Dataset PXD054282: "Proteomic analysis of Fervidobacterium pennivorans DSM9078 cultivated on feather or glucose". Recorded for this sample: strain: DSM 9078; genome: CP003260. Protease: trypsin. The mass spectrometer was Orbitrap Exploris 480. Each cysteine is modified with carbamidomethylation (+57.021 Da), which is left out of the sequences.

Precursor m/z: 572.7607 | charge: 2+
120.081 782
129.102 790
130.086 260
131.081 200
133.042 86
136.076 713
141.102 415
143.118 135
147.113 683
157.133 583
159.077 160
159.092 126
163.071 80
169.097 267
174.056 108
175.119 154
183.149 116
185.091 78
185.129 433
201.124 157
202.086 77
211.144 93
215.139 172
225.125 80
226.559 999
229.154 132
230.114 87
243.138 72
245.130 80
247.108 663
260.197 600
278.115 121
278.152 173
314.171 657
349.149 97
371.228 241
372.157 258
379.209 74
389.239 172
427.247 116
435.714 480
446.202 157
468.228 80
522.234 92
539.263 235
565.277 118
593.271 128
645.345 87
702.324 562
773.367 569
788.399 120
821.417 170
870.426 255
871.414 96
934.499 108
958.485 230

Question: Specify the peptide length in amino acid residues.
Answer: Residues: 9.

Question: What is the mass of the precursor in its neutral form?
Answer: First m/z − 1.00728, then × 2: 1143.507 Da.

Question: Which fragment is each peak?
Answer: 147.113: y1+, 278.152: y2+, 539.263: y4+, 702.324: y5+, 773.367: y6+, 870.426: y7+, 435.714: y7++, 372.157: b3+, 129.102: y1-H2O+, 130.086: y1-NH3+, 522.234: y4-NH3+, 247.108: a2+, 349.149: internal-AYN, 446.202: internal-PAYN, 593.271: internal-PAYNF, 120.081: F immonium, 136.076: Y immonium

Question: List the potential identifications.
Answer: [Gln->pyro-Glu]-QYPAYNFMK [0.99]

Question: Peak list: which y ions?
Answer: y1, y2, y4, y5, y6 and y7.